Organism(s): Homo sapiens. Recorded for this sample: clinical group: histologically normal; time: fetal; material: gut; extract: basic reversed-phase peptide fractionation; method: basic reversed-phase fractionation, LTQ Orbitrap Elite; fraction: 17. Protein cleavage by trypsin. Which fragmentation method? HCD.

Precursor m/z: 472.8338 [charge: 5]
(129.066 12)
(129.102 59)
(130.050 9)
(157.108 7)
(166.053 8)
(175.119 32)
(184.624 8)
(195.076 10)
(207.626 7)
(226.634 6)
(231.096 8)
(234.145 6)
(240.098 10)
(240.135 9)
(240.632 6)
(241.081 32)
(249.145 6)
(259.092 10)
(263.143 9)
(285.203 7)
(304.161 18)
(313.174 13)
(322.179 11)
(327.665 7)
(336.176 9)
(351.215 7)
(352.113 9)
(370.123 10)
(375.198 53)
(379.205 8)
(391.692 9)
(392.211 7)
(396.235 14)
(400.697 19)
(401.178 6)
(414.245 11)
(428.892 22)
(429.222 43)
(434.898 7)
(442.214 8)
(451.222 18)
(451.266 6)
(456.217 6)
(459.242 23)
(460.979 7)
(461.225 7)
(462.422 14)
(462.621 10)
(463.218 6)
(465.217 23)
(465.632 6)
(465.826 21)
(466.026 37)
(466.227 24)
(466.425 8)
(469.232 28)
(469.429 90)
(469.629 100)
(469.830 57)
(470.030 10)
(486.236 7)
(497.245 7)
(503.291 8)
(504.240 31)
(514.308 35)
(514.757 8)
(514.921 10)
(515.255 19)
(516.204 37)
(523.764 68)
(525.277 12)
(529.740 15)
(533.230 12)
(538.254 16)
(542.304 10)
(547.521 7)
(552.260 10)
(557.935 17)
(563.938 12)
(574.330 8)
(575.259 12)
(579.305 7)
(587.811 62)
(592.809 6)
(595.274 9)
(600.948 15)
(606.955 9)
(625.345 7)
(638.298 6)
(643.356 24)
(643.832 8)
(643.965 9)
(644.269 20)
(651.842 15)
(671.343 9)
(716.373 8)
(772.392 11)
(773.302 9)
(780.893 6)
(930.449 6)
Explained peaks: {"175.119": "y1", "304.161": "y2", "375.198": "y3", "504.240": "y4", "459.242": "y7++", "523.764": "y8++", "587.811": "y9++", "392.211": "y9+++", "651.842": "y10++", "434.898": "y10+++", "563.938": "y13+++", "606.955": "y14+++", "285.203": "b2", "414.245": "b3", "207.626": "b3++", "542.304": "b4", "671.343": "b5", "336.176": "b5++", "400.697": "b6++", "465.217": "b7++", "529.740": "b8++", "157.108": "y1-H2O", "514.757": "y8-H2O++", "515.255": "y8-NH3++", "396.235": "b3-H2O", "525.277": "b4-NH3", "263.143": "b4-NH3++", "327.665": "b5-NH3++", "391.692": "b6-H2O++", "456.217": "b7-H2O++", "514.308": "a4", "643.356": "a5", "469.232": "precursor-H2O^5", "469.429": "precursor-NH3^5", "231.096": "EE-CO internal", "241.081": "EE-H2O internal", "259.092": "EE internal", "469.629": "precursor-NH3^5 13C", "469.830": "precursor-NH3^5 13C2", "470.030": "precursor-NH3^5 13C3"}
Proposed peptide: RKEQEEEEQKEREKEAER (prob. 99%)
PTMs: none
Precursor mass error: -1.6 ppm
Intensity explained: 56%
Backbone bonds with an ion: 14 of 17
Species: Homo sapiens
Observed mass: 2359.133 Da
Residues the ladder does not order: R1-K2, R12-K14